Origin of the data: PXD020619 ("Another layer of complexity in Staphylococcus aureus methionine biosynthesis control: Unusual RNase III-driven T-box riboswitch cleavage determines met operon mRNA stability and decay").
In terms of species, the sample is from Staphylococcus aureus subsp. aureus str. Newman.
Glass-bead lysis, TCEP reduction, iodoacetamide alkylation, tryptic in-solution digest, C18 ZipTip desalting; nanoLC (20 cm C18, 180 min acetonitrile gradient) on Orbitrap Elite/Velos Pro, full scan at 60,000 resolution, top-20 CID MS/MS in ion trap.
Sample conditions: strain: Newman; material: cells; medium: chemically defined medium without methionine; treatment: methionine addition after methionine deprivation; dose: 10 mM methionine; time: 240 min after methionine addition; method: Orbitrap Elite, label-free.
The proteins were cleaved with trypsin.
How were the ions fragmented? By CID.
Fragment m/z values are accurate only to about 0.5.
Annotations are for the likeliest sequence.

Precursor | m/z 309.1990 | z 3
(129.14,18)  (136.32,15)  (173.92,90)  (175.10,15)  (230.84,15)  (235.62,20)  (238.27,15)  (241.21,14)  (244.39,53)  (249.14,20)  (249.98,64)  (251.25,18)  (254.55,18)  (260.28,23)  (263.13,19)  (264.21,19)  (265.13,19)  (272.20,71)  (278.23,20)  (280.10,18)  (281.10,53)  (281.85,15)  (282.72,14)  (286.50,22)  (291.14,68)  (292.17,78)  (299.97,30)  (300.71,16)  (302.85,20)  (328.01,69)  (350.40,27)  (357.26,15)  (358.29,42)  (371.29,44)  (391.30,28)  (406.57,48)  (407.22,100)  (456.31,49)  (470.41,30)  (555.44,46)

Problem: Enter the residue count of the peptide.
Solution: Residues: 8.

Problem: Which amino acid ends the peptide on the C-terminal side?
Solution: The residue is arginine (R).

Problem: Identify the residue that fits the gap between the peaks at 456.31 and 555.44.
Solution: The residue mass of valine (V) is 99.07, which matches the gap of 99.13.

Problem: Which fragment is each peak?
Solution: y2+ = 272.20; y3+ = 371.29; y4+ = 470.41; y4++ = 235.62; b3+ = 357.26; b4+ = 456.31; b5+ = 555.44; b5++ = 278.23; b6++ = 328.01

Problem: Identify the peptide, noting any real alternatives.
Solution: KDLVVVPR (99%)

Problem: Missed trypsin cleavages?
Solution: 1 skipped, after K1.